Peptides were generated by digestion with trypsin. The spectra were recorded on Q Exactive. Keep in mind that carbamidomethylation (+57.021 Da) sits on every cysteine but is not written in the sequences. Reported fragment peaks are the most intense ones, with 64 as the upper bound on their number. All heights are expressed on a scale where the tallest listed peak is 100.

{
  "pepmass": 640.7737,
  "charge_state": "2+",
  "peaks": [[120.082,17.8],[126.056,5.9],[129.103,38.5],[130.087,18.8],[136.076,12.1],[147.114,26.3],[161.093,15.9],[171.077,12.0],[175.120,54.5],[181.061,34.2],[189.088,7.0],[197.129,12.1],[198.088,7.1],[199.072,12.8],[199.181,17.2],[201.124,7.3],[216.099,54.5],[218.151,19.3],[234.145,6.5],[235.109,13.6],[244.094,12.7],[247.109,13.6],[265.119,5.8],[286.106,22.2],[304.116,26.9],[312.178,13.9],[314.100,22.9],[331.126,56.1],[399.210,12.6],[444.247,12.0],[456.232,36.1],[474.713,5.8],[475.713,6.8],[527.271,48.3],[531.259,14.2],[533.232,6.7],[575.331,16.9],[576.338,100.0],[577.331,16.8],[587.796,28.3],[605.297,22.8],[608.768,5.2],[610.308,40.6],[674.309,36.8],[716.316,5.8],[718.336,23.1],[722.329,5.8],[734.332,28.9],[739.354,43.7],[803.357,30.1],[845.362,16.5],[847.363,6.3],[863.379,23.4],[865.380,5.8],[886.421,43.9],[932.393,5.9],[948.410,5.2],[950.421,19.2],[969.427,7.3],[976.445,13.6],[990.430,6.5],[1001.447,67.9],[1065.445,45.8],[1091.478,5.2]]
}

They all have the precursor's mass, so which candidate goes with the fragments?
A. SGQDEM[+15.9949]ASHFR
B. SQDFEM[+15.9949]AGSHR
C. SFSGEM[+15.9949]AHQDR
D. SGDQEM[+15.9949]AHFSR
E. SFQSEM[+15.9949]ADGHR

Answer: B
b and y ions with a match: 1 for A, 13 for B, 2 for C, 1 for D and 3 for E.

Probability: 99%
Ion assignments: 175.12 y1 +R, 312.18 y2 +H, 399.21 y3 +S, 456.23 y4 +G, 527.27 y5 +A, 674.31 y6 +M[+15.9949], 803.36 y7 +E, 950.42 y8 +F, 475.71 y8^2, 1065.45 y9 +D, 533.23 y9^2, 216.10 b2 +SQ, 331.13 b3 +D, 610.31 y6-64, 739.35 y7-64, 886.42 y8-64, 1001.45 y9-64, 198.09 b2-18, 199.07 b2-17, 314.10 b3-17, 120.08 immonium F